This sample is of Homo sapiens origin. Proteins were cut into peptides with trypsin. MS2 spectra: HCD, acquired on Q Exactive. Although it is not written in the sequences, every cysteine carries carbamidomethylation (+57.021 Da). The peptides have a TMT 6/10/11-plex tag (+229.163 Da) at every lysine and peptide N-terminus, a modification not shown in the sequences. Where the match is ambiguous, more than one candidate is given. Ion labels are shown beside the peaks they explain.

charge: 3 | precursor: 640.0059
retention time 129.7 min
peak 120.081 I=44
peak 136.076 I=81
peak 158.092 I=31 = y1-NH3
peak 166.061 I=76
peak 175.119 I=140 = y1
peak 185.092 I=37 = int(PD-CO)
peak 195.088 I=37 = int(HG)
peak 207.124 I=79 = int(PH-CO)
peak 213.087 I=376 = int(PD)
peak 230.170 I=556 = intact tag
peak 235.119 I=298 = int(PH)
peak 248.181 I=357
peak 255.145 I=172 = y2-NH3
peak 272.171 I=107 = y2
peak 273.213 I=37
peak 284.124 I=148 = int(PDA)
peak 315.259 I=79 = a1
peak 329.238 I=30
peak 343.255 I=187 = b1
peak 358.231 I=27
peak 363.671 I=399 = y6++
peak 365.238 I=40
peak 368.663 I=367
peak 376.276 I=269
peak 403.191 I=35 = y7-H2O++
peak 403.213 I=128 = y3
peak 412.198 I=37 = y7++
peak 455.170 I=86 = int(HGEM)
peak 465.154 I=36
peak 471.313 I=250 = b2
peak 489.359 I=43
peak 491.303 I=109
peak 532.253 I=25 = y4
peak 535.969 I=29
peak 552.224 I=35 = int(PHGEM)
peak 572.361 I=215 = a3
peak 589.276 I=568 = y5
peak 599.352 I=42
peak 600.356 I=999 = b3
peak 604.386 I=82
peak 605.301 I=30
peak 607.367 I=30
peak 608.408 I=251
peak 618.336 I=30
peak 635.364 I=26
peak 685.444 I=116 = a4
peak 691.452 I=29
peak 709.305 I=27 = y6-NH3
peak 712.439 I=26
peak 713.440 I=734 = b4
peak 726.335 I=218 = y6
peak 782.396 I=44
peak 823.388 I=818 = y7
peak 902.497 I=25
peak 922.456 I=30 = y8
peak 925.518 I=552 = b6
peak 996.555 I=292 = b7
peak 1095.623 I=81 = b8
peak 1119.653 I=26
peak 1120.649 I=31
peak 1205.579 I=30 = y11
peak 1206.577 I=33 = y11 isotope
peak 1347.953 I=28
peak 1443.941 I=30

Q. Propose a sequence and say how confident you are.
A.
1) LQELPDAVPHGEMPR [0.99]